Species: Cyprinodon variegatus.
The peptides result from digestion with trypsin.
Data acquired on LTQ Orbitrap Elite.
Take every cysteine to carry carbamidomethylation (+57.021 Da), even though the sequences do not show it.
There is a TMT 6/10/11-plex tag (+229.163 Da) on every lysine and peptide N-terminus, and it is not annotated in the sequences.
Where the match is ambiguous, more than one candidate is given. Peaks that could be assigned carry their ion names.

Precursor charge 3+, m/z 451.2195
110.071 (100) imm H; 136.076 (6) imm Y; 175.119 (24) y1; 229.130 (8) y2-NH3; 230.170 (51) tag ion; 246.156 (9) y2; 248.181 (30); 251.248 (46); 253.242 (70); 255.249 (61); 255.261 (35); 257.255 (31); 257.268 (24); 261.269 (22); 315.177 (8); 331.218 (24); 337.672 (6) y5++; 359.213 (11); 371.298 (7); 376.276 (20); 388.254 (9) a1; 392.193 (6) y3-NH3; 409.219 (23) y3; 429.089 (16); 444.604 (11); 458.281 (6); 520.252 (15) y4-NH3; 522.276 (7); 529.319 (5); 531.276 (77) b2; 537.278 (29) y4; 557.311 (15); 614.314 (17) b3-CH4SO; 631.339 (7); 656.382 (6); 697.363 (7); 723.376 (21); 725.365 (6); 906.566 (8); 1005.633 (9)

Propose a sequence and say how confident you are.
WDM[Oxidation]HQYAR (secure)

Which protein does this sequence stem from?
Betaine--homocysteine S-methyltransferase 1-like (A0A3Q2CUE2), residues 272 to 279; number of other genes with the same peptide: 3.